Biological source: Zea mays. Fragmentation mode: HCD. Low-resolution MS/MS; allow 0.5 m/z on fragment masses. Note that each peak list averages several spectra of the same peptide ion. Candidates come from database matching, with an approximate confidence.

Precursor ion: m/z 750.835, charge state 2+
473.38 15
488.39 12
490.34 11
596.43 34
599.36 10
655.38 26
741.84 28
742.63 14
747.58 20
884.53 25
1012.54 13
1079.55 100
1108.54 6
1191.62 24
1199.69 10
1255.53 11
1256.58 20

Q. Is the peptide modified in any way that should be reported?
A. Yes. Mods: oxidation on M1.

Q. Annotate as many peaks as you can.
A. 747.58 is y6+, 884.53 is y7+ +H, 1199.69 is y10+ +SLD, 1256.58 is y11+ +G, 1012.54 is b9+, 1255.53 is b11+ +QD, 599.36 is b6-H2O+, 741.84 is p-H2O++

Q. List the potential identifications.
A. M(+15.99)PGSLDHEEQDVK - high, 99%

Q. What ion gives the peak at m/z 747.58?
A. m/z 747.58 is y6+: the last 6 residues (EEQDVK), charge 1+.

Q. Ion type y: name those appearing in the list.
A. y6, y7, y10 and y11.